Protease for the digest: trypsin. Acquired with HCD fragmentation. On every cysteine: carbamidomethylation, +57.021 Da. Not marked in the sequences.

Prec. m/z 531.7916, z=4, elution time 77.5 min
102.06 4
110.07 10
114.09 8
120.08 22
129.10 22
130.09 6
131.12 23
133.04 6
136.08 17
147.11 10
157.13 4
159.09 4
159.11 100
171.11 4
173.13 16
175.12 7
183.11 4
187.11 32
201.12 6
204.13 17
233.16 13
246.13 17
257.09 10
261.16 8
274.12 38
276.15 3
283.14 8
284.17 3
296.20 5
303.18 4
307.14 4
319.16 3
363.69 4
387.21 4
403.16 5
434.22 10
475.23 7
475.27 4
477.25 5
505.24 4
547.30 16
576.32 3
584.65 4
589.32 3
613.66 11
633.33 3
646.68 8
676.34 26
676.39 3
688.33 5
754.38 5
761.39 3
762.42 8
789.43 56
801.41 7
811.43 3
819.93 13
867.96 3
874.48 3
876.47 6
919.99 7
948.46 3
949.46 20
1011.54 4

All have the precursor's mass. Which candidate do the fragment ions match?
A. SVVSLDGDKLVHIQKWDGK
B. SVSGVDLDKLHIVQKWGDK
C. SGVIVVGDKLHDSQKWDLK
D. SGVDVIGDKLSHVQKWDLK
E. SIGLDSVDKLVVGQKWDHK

The answer is A.

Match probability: 0.99
Ion assignments: 147.11 = y1, 204.13 = y2, 319.16 = y3, 505.24 = y4, 633.33 = y5, 761.39 = y6, 874.48 = y7, 1011.54 = y8, 676.39 = y11 2+, 762.42 = y13 2+, 819.93 = y14 2+, 876.47 = y15 2+, 584.65 = y15 3+, 919.99 = y16 2+, 613.66 = y16 3+, 646.68 = y17 3+, 187.11 = b2, 129.10 = y1-H2O, 130.09 = y1-NH3, 811.43 = y14-NH3 2+, 867.96 = y15-NH3 2+, 159.11 = a2, 173.13 = SL-CO internal, 183.11 = SL-H2O internal, 201.12 = SL internal, 110.07 = imm H, 159.09 = imm W